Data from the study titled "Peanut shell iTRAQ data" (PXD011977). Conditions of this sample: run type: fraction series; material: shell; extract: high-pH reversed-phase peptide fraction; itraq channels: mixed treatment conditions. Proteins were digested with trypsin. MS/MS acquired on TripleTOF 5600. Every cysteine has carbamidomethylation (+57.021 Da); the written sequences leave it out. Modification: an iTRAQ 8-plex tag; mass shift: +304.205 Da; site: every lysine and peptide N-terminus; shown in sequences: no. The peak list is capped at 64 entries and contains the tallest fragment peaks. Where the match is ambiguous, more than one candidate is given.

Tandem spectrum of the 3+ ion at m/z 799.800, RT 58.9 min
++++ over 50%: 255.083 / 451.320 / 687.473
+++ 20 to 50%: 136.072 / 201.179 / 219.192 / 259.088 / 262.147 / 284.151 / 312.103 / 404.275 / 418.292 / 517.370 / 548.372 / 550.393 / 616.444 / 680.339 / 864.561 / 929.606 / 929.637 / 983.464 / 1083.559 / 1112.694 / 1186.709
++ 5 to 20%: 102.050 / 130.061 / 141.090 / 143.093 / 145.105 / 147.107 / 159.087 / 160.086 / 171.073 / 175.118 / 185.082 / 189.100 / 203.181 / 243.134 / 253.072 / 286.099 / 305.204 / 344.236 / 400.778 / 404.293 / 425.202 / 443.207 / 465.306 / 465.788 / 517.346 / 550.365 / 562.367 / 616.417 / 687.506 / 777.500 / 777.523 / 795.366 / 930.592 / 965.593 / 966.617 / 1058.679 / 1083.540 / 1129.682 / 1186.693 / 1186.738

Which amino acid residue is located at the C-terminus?
The residue is lysine (K).

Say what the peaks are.
y1 +K 451.320; y2 +V 550.393; y5 +GGL 777.523; y6 +S 864.561; y7 +T 965.593; b1 +V 404.275; b2 +L 517.370; b3 +V 616.444; b4 +A 687.473; b6 +LE 929.606; b8 +EA 1129.682; b9 +G 1186.693

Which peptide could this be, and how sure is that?
VLVALEEAGVFTSGGLVK, 99%

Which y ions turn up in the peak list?
y1, y2, y5, y6 and y7.

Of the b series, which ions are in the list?
b1, b2, b3, b4, b6, b8 and b9.

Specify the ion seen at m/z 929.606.
What appears at m/z 929.606 is b6, namely the first 6 residues (VLVALE), charge 1+.